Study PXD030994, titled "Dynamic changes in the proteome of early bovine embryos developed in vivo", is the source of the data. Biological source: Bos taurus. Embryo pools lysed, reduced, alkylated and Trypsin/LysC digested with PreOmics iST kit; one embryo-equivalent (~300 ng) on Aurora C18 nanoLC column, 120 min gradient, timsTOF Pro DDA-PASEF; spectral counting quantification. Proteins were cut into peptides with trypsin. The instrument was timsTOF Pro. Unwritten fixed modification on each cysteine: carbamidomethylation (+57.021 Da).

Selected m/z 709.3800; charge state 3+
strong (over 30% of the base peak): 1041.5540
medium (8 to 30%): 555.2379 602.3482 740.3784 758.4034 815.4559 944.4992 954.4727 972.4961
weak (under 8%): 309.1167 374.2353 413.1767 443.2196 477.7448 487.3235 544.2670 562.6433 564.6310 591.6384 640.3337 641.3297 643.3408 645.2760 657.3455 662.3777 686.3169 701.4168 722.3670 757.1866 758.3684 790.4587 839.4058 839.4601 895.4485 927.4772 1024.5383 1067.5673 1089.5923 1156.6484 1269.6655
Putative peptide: TILSNQTVDIPENVDINLK
How sure: 99%
Next best: none
Mods: none
Molecular formula: C92H156N24O33
Monoisotopic mass: 2125.1267 Da
Bonds covered: 11 of 18
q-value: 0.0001
Measured neutral mass: 2125.118 Da
Identified fragments:
1041.5540	y9
815.4559	y7
972.4961	b9
954.4727	b9-18
555.2379	internal PENVD
602.3482	y5
944.4992	y8
758.4034	b7
487.3235	y4
443.2196	internal LSNQ
927.4772	y8-17
839.4601	b8-18
657.3455	b6
701.4168	y6
374.2353	y3
1067.5673	b10-18
1024.5383	y9-17
640.3337	b6-17
1269.6655	y11